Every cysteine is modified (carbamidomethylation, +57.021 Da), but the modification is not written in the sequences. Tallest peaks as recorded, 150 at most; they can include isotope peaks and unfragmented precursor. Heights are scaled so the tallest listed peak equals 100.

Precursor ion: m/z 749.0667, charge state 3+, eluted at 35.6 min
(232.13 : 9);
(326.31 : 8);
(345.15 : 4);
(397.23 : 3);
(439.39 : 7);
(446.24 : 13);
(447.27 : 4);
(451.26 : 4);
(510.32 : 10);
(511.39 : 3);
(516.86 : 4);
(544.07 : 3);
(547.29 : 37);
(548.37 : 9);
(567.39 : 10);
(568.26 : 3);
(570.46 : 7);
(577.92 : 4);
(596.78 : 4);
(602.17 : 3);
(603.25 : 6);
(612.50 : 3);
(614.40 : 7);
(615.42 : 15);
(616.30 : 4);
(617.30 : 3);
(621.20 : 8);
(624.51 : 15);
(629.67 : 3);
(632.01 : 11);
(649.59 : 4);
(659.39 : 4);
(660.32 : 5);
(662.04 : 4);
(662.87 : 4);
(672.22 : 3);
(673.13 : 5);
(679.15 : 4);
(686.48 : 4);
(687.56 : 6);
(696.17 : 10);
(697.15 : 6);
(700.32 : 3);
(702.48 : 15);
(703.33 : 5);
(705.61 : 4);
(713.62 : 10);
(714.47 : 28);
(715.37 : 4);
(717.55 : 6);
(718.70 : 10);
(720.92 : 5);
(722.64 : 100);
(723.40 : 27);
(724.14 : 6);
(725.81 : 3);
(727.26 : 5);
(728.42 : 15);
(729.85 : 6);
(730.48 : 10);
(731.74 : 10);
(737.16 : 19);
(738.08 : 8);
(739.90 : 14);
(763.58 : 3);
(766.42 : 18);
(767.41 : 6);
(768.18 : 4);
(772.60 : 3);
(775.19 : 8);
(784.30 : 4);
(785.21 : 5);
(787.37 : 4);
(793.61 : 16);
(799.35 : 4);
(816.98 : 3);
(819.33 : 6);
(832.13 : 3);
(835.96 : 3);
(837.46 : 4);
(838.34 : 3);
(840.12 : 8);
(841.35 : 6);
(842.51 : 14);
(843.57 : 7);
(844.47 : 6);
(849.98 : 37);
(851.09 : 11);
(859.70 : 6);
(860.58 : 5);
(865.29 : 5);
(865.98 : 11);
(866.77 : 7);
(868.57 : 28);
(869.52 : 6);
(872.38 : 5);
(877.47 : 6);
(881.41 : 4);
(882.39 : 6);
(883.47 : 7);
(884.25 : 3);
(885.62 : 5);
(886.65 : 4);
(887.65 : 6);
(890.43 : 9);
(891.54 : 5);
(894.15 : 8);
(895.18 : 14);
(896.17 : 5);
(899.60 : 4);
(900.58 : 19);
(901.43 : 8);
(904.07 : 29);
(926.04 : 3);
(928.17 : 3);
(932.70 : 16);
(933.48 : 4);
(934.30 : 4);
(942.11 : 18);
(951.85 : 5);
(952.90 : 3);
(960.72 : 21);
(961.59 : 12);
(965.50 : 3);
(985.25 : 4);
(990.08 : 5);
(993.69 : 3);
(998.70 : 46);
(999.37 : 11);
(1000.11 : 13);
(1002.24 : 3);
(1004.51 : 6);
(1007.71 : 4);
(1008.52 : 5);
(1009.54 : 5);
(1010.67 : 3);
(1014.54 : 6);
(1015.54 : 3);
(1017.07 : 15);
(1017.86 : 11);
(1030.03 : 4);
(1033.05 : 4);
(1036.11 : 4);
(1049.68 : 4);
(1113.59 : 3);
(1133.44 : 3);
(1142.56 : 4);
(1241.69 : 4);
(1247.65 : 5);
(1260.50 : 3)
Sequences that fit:
- IVIIAGFQGVNENDDITTLGR - 99%
Formula: C98H161N27O33
Calculated monoisotopic mass: 2244.1750 Da
Error: +1.5 ppm
Explained intensity: 40%
Cleavages seen: 16 of 20
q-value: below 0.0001
Order not shown by the fragments: I1-V2, N11-E12, G20-R21
Matched peaks:
  232.13 y2
  326.31 b3
  345.15 y3
  439.39 b4
  446.24 y4
  447.27 y4 13C
  510.32 b5
  511.39 b5 13C
  547.29 y5
  548.37 y5 13C
  567.39 b6 or y10 2+
  615.42 y11-H2O 2+
  621.20 b12 2+
  624.51 y11 2+
  660.32 y6
  702.48 y13 2+
  714.47 b7
  715.37 b7 13C
  766.42 y14 2+
  793.61 b15 2+
  840.12 y15 2+
  842.51 b8
  843.57 b8 13C
  849.98 b16 2+
  868.57 y16 2+
  890.43 y8
  891.54 y8 13C
  899.60 b9
  900.58 b17 2+
  904.07 y17 2+
  942.11 b18-H2O 2+
  960.72 y18 2+
  998.70 b10 or b19-H2O 2+
  1004.51 y9
  1017.07 y19 2+
  1241.69 b12
  1247.65 y11

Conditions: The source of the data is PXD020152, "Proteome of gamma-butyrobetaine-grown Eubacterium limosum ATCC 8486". Origin (species): Eubacterium limosum. Peptides were produced with trypsin as the protease. The instrument in this experiment was Orbitrap Fusion. Fragment masses are of low resolution, good to about 0.5 m/z.